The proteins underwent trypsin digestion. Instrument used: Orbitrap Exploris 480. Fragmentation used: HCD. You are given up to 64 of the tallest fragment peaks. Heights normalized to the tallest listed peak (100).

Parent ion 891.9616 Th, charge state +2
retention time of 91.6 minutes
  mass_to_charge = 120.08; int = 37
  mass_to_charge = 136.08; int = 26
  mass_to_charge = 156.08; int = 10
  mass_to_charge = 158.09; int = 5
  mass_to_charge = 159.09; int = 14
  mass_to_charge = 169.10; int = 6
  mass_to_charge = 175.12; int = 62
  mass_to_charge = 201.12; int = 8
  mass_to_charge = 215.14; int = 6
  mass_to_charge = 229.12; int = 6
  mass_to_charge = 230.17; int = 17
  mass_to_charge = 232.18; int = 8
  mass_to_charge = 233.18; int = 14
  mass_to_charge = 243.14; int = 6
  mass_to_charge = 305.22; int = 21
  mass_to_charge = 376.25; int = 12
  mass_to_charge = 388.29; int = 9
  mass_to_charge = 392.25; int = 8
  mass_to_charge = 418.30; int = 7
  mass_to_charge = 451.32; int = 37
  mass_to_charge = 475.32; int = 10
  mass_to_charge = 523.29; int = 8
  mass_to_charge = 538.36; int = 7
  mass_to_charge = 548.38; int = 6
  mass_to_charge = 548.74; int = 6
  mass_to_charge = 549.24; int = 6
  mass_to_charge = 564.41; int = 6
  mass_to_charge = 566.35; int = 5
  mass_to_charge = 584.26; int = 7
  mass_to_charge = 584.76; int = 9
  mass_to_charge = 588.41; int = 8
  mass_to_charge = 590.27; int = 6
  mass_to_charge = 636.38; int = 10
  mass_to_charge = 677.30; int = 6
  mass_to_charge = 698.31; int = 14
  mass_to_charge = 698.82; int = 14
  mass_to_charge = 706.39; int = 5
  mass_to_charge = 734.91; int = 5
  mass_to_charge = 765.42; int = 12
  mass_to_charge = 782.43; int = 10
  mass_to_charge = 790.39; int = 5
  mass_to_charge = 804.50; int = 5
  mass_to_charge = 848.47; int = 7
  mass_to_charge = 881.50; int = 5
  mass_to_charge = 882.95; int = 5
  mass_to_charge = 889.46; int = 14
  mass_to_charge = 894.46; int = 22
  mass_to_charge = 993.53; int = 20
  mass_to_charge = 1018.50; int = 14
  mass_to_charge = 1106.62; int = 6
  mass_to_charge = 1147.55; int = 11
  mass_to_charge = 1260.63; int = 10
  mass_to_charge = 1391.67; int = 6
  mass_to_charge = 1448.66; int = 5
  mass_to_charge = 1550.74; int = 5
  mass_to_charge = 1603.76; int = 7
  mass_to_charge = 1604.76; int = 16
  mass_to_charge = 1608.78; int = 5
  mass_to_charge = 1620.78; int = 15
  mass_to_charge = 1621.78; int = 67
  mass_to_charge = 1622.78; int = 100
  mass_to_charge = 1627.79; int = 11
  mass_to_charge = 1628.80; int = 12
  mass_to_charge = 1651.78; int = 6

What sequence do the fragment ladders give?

Precursor neutral mass is 1781.909 Da (m/z 891.9616, charge state 2+).

y ladder (C-terminus first), start = water + proton (19.018):
y1 175.12: +156.10 = R
y? 590.27: +415.15 = a gap that this step does not resolve
y? 677.30: +87.03 = S
y? 790.39: +113.09 = L/I
y? 889.46: +99.07 = V
y? 1018.50: +129.04 = E
y? 1147.55: +129.05 = E
y? 1260.63: +113.08 = L/I
y? 1391.67: +131.04 = M
From the last y ion up to MH+: 391.25 = S with the terminal +304.21

b ladder as read from the N-terminus, with a proton (1.007) as the base:
b1 392.25: +391.24 = S with the terminal +304.21
b2 523.29: +131.04 = M
b3 636.38: +113.09 = L/I
b4 765.42: +129.04 = E
b5 894.46: +129.04 = E
b6 993.53: +99.07 = V
b7 1106.62: +113.09 = L/I

Combined: [TMTpro]-SMLEEVLS{415.15}R. These steps give only the mass of each gap. Read L as L or I.

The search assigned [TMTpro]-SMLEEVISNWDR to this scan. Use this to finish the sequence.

Gap 415.15 -> NWD (415.149)
Peptide mass: 1781.894 Da (calculated).

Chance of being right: 99%
Fragment assignments: {"y1": 175.12, "b5": 894.46, "intact tag": 305.22, "b6": 993.53, "y8": 1018.50, "y7": 889.46, "W immonium": 159.09, "b4": 765.42, "y9": 1147.55, "b3": 636.38, "y10": 1260.63, "b1": 392.25, "b2": 523.29, "y11": 1391.67, "b7": 1106.62, "y4": 590.27, "y5": 677.30, "y1-NH3": 158.09, "y6": 790.39, "precursor-H2O^2+": 882.95}